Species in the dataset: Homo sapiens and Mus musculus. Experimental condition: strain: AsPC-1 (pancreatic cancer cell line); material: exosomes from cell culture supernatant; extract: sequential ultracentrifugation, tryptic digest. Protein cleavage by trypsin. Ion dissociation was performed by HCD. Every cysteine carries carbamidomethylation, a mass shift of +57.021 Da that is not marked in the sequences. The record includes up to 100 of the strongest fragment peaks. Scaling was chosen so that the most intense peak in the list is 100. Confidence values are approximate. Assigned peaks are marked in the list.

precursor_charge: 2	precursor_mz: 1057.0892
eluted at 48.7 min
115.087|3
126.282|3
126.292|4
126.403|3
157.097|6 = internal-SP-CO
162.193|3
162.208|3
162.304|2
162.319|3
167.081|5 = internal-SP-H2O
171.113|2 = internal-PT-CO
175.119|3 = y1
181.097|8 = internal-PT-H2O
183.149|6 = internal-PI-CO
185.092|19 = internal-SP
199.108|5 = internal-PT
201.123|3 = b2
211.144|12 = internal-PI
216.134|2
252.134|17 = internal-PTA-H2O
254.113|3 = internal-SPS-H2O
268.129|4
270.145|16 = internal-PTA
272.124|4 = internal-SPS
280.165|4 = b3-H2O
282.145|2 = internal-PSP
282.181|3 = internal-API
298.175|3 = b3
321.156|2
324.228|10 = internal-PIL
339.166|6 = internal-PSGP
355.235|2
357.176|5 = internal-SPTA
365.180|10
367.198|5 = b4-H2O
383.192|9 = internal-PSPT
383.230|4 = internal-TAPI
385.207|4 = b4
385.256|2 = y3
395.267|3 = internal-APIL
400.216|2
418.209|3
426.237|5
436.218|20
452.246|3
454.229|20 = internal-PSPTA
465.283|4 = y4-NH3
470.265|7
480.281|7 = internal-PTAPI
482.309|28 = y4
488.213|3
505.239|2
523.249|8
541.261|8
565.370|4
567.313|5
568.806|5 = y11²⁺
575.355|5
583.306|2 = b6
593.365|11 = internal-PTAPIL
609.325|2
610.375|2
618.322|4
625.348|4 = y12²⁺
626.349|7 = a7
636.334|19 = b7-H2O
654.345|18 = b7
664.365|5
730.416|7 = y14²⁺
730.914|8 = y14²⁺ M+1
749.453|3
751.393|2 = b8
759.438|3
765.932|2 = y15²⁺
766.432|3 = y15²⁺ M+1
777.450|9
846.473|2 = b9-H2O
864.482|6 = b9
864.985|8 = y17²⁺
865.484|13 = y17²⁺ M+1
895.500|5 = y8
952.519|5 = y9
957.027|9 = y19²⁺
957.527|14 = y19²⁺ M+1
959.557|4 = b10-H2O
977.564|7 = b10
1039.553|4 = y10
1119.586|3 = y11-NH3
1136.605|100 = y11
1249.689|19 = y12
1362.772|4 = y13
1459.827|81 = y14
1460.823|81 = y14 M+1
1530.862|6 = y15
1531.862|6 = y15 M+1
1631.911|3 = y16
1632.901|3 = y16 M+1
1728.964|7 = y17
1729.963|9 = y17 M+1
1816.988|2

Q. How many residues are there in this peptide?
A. Its length is 21 residues.

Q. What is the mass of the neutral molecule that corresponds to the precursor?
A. 2112.164 Da, the result of (m/z minus 1.00728) times 2.

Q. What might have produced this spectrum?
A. LSPSPTAPILPSGPSTQPPLR
Estimated confidence: very strong

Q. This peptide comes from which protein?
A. Gag-Pol polyprotein (Mela, P70355, Mus musculus), residues 105 to 125.

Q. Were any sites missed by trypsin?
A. It has none.